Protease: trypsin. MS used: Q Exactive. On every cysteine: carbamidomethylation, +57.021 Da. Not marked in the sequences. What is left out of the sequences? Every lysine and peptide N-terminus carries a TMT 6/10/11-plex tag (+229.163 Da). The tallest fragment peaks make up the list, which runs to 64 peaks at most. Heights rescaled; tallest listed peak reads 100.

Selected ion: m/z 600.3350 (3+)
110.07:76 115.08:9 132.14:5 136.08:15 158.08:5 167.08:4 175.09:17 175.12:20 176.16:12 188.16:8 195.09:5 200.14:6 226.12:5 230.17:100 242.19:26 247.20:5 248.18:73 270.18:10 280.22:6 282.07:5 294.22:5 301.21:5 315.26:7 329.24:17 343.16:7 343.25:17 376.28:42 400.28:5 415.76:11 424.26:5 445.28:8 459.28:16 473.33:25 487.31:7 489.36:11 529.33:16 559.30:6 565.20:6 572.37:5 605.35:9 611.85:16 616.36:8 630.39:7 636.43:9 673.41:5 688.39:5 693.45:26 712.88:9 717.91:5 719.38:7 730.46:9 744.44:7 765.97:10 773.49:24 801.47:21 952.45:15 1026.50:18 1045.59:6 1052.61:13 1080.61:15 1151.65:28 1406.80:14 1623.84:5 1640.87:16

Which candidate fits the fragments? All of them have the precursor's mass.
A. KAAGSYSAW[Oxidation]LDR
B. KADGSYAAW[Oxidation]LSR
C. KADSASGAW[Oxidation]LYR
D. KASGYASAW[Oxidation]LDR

Which one? B, KADGSYAAW[Oxidation]LSR.

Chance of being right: 90%
Annotated peaks:
  136.08 imm(Y)
  175.12 y1
  230.17 whole tag
  294.22 b1 2+
  415.76 b4 2+
  459.28 b5 2+
  559.30 y4-H2O
  611.85 b8 2+
  712.88 b9 2+
  719.38 y6
  773.49 b3
  952.45 y8-NH3
  1026.50 y9
  1052.61 a6
  1080.61 b6
  1151.65 b7